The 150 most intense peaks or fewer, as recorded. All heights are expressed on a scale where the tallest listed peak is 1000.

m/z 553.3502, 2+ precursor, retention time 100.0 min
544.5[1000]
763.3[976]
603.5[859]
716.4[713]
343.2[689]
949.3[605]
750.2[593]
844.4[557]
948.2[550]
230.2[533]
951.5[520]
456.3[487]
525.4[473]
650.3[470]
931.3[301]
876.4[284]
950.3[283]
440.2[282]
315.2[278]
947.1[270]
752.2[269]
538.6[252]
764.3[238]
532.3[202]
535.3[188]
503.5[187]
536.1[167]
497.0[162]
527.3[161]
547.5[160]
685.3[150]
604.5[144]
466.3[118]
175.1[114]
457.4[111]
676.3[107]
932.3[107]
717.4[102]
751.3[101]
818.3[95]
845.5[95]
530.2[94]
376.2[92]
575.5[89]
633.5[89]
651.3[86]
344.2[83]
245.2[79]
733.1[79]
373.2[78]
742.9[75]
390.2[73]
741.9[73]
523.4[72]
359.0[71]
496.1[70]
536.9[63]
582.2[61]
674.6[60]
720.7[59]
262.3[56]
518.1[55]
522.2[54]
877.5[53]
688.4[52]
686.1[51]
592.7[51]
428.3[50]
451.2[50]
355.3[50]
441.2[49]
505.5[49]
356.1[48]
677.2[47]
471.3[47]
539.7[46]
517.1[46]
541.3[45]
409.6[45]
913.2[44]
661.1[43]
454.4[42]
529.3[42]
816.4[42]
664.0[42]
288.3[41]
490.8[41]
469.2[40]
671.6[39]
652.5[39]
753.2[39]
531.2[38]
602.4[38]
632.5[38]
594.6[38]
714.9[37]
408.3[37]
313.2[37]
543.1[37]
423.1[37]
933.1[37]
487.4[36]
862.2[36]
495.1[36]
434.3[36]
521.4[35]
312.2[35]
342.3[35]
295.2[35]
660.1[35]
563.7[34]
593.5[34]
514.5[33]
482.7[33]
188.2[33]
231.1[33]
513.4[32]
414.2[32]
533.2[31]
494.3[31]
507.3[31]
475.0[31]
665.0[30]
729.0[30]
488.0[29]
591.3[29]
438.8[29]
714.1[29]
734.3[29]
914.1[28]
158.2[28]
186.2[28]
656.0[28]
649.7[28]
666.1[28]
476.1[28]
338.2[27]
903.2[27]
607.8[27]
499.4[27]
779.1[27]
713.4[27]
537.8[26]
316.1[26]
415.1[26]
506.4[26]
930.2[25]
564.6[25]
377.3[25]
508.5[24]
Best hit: (tmt)-LLFLQSR (confidence 0.99)
Molecular formula: C49[13C]4H89N12[15N]O12 | Theoretical neutral mass: 1104.6858 Da | Bonds covered: 6 of 6 | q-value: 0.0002 | Organism: Homo sapiens | Neutral mass: 1104.686 Da
Peak assignments:
y1 175.1
a1 315.2
b1 343.2
y3 390.2
b2 456.3
b2 13C 457.4
prec-H2O²⁺ 544.5
a3 575.5
b3 603.5
b3 13C 604.5
y5 650.3
y5 13C 651.3
b4 716.4
b4 13C 717.4
y6 763.3
y6 13C 764.3
b5 844.4
b5 13C 845.5
b6 931.3
b6 13C 932.3

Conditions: Derived from Homo sapiens. Experimental condition: run type: fraction series; material: hiPSC-derived pancreatic endocrine cells and adult pancreatic islets (mixed in TMT pool); extract: basic pH reversed-phase peptide fraction. The peptides come from proteins digested with trypsin. Precursors were fragmented using CID; instrument: Orbitrap Fusion. The fragment scans are low resolution (about ±0.5 m/z).